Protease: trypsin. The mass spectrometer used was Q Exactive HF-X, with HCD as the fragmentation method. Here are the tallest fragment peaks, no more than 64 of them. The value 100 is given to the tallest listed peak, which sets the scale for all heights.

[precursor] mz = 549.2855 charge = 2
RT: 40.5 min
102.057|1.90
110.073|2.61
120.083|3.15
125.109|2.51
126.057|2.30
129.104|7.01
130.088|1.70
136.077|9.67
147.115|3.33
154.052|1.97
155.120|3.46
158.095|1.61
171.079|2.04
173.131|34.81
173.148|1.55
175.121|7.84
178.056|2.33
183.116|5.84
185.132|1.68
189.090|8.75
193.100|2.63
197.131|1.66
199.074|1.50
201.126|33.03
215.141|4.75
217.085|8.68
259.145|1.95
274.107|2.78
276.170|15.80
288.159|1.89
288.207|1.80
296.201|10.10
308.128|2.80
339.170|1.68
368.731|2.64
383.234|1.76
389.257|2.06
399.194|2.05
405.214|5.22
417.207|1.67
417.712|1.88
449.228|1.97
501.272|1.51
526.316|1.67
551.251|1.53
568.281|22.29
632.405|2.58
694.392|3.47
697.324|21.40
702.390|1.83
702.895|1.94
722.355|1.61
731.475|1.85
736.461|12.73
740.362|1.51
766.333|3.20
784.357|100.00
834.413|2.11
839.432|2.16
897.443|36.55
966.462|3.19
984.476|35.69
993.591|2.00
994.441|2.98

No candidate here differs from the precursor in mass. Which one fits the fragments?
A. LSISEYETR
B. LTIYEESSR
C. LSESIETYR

Answer: A
b and y ions matched in the spectrum: 10 for A, 3 for B and 6 for C.

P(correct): 99%
Labelled peaks:
m/z 102.057: E immonium
m/z 136.077: Y immonium
m/z 158.095: y1-NH3
m/z 173.131: a2
m/z 175.121: y1
m/z 183.116: b2-H2O
m/z 201.126: b2
m/z 259.145: y2-NH3
m/z 276.170: y2
m/z 288.159: int(SIS)
m/z 296.201: b3-H2O
m/z 383.234: b4-H2O
m/z 405.214: y3
m/z 449.228: y7^2+
m/z 551.251: y4-NH3
m/z 568.281: y4
m/z 697.324: y5
m/z 784.357: y6
m/z 897.443: y7
m/z 966.462: y8-H2O
m/z 984.476: y8
Apparently also in the isolation window: SEGYSEGTVPLHTLR (3+), giving b2 217.085, b3 274.107, y2 288.207, y3 389.257, y4 526.316, y6 736.461, y9 993.591